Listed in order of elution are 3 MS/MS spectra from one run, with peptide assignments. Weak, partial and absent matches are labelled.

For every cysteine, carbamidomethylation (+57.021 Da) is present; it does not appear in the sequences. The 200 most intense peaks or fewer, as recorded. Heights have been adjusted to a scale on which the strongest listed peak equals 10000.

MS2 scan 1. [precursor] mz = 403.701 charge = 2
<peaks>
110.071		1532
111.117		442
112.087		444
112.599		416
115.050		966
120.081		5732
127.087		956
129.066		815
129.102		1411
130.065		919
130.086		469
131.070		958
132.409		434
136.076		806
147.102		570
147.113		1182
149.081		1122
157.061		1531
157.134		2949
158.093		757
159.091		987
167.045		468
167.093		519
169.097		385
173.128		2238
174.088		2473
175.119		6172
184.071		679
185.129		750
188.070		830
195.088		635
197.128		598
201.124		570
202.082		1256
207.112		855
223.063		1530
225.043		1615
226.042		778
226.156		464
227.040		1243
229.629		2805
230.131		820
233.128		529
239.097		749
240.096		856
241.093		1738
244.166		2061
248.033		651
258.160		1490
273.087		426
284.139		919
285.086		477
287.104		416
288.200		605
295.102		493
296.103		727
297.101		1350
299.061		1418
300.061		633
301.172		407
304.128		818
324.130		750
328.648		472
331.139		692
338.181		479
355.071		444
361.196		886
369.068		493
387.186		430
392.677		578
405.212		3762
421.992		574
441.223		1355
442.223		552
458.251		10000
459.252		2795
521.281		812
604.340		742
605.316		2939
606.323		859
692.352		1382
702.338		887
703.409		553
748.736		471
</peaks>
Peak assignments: none
Call: no confident match

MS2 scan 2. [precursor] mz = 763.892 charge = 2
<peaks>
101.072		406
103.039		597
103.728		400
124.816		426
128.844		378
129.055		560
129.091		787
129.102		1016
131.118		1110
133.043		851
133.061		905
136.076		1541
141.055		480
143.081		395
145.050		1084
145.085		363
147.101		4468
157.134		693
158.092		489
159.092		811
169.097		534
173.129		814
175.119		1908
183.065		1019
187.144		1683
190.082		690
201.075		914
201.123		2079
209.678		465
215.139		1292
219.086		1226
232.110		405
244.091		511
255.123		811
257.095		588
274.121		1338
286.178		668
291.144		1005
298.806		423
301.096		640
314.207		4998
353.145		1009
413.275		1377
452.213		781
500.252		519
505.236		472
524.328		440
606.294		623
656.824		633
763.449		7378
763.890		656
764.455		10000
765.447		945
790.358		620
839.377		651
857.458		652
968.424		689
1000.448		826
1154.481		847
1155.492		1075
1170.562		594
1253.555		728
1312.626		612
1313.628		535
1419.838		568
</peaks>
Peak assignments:
m/z 101.072: imm. Q
m/z 158.092: y1-NH3
m/z 159.092: imm. W
m/z 175.119: y1
m/z 187.144: a2
m/z 215.139: b2
m/z 286.178: b3
m/z 606.294: y5
m/z 656.824: y12++
m/z 763.890: prec++
m/z 1000.448: y8
m/z 1170.562: y10
m/z 1312.626: y12
m/z 1313.628: y12 isotope
Call: TLAAAVEQHSSWAR [0.75]

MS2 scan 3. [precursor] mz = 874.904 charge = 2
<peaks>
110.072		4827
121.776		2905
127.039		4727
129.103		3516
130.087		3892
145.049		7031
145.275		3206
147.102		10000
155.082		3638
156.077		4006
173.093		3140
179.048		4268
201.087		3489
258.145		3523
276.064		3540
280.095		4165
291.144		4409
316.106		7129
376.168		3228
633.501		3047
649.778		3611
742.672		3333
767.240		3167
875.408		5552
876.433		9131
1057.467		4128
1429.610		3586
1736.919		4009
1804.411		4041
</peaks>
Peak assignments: none
Call: no reliable match

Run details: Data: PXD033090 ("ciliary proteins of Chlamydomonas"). The analysed material came from Chlamydomonas reinhardtii. Cilia isolated by pH shock deciliation and sucrose gradient; RIPA lysis, acetone precipitation, reduction/alkylation, trypsin digestion in SDC; nano-LC C18 (EASY-nLC1200) on Q Exactive HF-X, DDA top 20 HCD; label-free quantification. The sample: strain: 21gr (CC-1690, mt+); genotype: wild type; material: cilia. The proteins were cleaved with trypsin. The spectra were recorded with HCD fragmentation.